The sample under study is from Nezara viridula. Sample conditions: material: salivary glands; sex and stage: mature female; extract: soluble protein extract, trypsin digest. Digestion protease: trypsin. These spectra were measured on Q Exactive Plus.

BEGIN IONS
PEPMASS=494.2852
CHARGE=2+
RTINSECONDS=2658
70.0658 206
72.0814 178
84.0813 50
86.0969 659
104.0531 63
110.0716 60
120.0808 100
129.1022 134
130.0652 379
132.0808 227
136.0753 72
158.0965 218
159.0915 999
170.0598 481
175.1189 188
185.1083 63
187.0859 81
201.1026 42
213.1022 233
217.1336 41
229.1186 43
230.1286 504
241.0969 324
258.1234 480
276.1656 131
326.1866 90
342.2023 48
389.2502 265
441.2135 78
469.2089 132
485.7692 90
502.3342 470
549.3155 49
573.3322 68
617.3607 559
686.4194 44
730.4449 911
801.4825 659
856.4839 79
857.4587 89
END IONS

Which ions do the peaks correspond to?
86.0969	imm L/I
159.0915	imm W
175.1189	y1
229.1186	LD internal
230.1286	a2
258.1234	b2
276.1656	y2
342.2023	LDL internal
389.2502	y3
485.7692	precursor-NH3++
502.3342	y4
617.3607	y5
730.4449	y6
801.4825	y7

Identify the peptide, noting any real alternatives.
WALDLITR, 0.99

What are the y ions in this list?
y1, y2, y3, y4, y5, y6 and y7.

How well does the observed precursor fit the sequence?
The m/z calculates to 494.2847, so the error is +0.9 ppm.

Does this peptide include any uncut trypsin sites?
Zero.